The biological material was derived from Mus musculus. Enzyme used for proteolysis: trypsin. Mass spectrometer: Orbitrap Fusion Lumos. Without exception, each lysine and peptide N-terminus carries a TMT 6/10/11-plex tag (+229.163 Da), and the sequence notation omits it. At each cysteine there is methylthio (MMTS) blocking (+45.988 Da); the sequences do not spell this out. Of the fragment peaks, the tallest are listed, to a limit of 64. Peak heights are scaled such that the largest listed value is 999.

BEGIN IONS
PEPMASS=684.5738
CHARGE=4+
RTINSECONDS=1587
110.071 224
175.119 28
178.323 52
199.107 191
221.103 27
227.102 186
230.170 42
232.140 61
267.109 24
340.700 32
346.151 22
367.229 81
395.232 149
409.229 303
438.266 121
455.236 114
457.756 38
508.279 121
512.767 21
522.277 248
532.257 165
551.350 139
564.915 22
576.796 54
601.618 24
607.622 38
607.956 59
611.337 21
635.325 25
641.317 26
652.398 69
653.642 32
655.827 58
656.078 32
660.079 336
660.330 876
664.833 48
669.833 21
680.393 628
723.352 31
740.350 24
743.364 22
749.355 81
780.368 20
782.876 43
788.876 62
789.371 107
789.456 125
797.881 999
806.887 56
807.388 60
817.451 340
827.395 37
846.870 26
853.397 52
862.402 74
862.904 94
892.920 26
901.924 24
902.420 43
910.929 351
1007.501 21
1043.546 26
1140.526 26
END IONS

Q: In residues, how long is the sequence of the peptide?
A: 22 residues in total.

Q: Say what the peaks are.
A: 175.119: y1 +R | 232.140: y2 +G | 846.870: y15(2+) | 564.915: y15(3+) | 367.229: b1 +H | 438.266: b2 +A | 551.350: b3 +L | 680.393: b4 +E | 340.700: b4(2+) | 817.451: b5 +H | 409.229: b5(2+) | 457.756: b6(2+) +P | 1043.546: b7 +E | 522.277: b7(2+) | 635.325: b9(2+) +PE | 743.364: b11(2+) +SE | 807.388: b12(2+) +Q | 892.920: b14(2+) +NG | 455.236: y5-H3PO4 | 611.337: y6-H3PO4 | 512.767: y10-H3PO4(2+) | 576.796: y11-H3PO4(2+) | 641.317: y12-H3PO4(2+) | 749.355: y14-H3PO4(2+) | 797.881: y15-H3PO4(2+) | 862.402: y16-H3PO4(2+) | 910.929: y17-H3PO4(2+) | 669.833: b10-H2O(2+) | 652.398: a4 | 789.456: a5 | 660.079: precursor-H3PO4(4+) | 199.107: internal PE-CO | 227.102: internal PE | 267.109: internal EH | 110.071: H immonium | 230.170: tag ion | 660.330: precursor-H3PO4(4+) isotope | 862.904: y16-H3PO4(2+) isotope

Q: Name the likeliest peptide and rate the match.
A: HALEHPEPESEQNGLERPGS[Phospho]GR
Match confidence: 99%